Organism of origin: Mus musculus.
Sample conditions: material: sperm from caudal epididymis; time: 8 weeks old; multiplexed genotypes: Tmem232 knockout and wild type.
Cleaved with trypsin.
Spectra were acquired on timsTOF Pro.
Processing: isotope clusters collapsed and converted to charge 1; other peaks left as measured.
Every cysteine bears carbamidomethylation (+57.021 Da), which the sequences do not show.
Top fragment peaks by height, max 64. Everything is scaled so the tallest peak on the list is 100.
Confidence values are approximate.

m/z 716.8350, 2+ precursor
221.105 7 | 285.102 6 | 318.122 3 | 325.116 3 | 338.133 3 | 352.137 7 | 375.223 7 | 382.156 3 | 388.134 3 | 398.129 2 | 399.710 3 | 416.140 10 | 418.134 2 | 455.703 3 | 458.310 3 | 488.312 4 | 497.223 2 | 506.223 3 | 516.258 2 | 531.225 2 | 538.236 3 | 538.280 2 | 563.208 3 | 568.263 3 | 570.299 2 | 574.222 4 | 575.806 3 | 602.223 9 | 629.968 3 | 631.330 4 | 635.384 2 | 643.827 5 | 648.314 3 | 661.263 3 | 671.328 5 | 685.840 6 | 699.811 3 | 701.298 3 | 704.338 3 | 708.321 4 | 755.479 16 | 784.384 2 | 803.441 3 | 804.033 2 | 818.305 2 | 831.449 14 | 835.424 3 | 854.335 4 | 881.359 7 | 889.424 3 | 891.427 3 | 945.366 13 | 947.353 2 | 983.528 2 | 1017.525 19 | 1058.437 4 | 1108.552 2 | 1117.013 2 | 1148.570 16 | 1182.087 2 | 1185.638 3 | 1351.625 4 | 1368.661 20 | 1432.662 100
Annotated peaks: 375.223 y3+, 488.312 y4+, 831.449 y7+, 1017.525 y8+, 1148.570 y9+, 285.102 b2+, 416.140 b3+, 602.223 b4+, 701.298 b5+, 945.366 b7+, 1058.437 b8+, 221.105 b2-CH4SO+, 398.129 b3-H2O+, 881.359 b7-CH4SO+, 708.321 precursor-NH3++, 1432.662 precursor+
Peptide call: M[Oxidation]HMWVEDLLDK
Estimated probability: 99%
Alternatives: none close
Mods: oxidation on M1 | Chemical formula: C63H97N15O19S2 | Theoretical neutral mass: 1431.6527 Da | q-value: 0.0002 | Protein match: Prenylcysteine oxidase 1 (Pcyox1, Q9CQF9) | Neutral mass: 1431.655 Da | Residues whose order the peaks leave open: M1-H2, E6-D7, L9-K11